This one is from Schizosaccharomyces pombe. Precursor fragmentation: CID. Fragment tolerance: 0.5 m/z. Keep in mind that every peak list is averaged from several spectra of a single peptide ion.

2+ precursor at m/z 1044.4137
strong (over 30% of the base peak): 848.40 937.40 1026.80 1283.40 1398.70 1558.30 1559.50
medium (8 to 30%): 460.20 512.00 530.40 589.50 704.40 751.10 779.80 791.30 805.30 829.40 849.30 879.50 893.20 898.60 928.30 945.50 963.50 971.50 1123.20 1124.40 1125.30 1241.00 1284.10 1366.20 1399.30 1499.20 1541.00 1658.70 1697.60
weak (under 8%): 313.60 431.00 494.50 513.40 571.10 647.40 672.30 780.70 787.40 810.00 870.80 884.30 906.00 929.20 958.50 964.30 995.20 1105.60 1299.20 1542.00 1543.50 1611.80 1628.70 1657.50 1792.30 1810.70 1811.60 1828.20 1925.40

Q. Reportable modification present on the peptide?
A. Yes, namely carbamidomethylation on C6, carbamidomethylation on C8 and carbamidomethylation on C9.

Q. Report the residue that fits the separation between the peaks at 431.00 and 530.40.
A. The spacing comes out at 99.40. That corresponds to valine (V), residue mass 99.07.

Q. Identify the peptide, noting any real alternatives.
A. VDDTVC[Carbamidomethyl]DC[Carbamidomethyl]C[Carbamidomethyl]DGSDESLIK
Conf.: 99%

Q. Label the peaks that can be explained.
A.
431.00	b4
460.20	y4
512.00	b5-H2O
530.40	b5
589.50	y5
672.30	b6-H2O
704.40	y6
779.80	y13++
787.40	b7-H2O
791.30	y7
805.30	b7
829.40	y14++
848.40	y8
849.30	y8 M+1
870.80	y15-H2O++
928.30	y16-H2O++
937.40	y16++
945.50	y9-H2O
963.50	y9
1105.60	y10-H2O
1123.20	y10
1283.40	y11
1398.70	y12
1499.20	b13
1558.30	y13
1559.50	y13 M+1
1628.70	b14
1657.50	y14
1697.60	b15-H2O
1810.70	b16-H2O
1811.60	b16-NH3

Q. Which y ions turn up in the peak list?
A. y4, y5, y6, y7, y8, y9, y10, y11, y12, y13, y14 and y16.

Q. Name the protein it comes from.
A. Glucosidase 2 subunit beta (gtb1, Q9USH8), residues 101 to 118.

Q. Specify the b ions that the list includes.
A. b4, b5, b7, b13 and b14.

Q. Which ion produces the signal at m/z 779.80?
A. The peak at m/z 779.80 is assigned to y13++, which represents the last 13 residues (CDCCDGSDESLIK), charge 2+.